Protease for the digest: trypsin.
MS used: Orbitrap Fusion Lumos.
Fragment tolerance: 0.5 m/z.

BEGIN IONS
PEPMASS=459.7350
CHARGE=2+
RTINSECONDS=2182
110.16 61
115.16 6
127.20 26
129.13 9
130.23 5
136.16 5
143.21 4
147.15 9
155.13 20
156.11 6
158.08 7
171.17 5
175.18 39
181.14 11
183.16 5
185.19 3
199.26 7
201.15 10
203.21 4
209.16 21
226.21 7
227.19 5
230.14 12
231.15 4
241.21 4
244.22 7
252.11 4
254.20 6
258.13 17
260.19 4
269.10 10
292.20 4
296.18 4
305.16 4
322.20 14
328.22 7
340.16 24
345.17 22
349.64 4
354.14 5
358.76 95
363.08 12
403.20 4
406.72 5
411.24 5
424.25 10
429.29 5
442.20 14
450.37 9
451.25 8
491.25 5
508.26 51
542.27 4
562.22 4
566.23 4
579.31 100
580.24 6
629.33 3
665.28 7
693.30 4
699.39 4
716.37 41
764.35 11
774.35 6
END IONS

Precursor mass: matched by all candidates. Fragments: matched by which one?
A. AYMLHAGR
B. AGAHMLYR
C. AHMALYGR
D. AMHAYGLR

The answer is D. b and y ions matched: 2 for A, 4 for B, 8 for C and 11 for D.

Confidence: 99%
What each peak is:
mz,ion
110.16,imm(H)
136.16,imm(Y)
158.08,y1-NH3
175.18,y1
203.21,b2
322.20,b3-H2O
328.22,y3-NH3
340.16,b3
345.17,y3
358.76,y6(2+)
411.24,b4
424.25,y7(2+)
491.25,y4-NH3
508.26,y4
579.31,y5
580.24,y5+i
699.39,y6-NH3
716.37,y6